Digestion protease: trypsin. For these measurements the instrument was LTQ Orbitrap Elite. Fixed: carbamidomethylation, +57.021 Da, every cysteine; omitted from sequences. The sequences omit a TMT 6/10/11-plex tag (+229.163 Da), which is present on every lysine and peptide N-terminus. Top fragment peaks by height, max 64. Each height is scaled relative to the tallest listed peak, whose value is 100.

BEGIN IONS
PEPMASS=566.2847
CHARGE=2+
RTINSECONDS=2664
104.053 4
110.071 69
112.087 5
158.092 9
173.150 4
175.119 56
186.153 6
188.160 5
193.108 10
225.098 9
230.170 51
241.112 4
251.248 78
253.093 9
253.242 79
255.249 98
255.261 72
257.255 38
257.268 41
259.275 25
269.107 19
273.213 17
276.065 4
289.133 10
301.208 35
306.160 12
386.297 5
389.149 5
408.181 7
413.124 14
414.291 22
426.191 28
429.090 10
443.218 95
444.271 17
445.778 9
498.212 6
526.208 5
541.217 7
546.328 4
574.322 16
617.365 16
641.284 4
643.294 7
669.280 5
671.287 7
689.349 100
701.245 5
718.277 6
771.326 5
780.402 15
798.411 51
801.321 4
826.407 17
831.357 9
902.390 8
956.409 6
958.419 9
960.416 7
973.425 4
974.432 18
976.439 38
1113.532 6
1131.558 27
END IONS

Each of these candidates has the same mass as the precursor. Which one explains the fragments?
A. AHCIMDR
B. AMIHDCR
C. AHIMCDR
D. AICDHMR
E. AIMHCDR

(D)

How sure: 0.99
Fragment assignments: 104.053 = M immonium, 110.071 = H immonium, 112.087 = R-NH3 immonium, 158.092 = y1-NH3, 175.119 = y1, 230.170 = tag ion, 273.213 = a1, 289.133 = y2-NH3, 301.208 = b1, 306.160 = y2, 386.297 = a2, 389.149 = int. ICD, 413.124 = int. CDH, 414.291 = b2, 426.191 = y3-NH3, 443.218 = y3, 526.208 = int. ICDH, 541.217 = y4-NH3, 546.328 = a3, 574.322 = b3, 689.349 = b4, 701.245 = y5-NH3, 718.277 = y5, 798.411 = a5, 826.407 = b5, 831.357 = y6, 1131.558 = p